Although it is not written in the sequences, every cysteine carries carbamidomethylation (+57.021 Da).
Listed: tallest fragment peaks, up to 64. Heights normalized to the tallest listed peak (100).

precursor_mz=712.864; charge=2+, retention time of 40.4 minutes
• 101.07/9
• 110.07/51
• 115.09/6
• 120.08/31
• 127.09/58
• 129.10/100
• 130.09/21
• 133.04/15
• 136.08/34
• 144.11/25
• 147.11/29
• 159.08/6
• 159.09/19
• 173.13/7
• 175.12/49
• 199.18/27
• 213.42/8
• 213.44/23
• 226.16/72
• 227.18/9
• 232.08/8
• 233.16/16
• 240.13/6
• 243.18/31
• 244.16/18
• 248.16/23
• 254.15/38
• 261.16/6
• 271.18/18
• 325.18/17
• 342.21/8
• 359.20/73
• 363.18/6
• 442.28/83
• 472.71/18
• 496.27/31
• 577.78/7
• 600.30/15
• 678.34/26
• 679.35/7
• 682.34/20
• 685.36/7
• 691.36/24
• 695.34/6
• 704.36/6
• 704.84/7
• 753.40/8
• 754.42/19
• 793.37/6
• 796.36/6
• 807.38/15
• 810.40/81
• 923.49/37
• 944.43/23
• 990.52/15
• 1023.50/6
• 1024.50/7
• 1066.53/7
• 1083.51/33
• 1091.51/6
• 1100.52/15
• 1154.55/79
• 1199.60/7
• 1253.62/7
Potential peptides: {"K(carb)VACIGAWHPSR": "85%"}
Modifications: carbamylation on K1
Intensity explained: 44%
Explained peaks: 110.07 imm. H, 133.04 imm. C(cam), 144.11 a1, 159.09 imm. W, 175.12 y1, 232.08 int AC, 243.18 a2, 254.15 b2-NH3, 271.18 b2, 325.18 b3-NH3, 342.21 b3, 359.20 y3, 496.27 y4, 577.78 y10++, 682.34 y5, 704.36 precursor-NH3++, 793.37 y7-NH3, 810.40 y7, 923.49 y8, 1066.53 b9, 1083.51 y9, 1154.55 y10, 1253.62 y11

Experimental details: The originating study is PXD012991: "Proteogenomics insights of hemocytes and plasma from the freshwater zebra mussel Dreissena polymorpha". The biological material was derived from Dreissena polymorpha. Proteolysis: trypsin. Mass spectrometer: Q Exactive.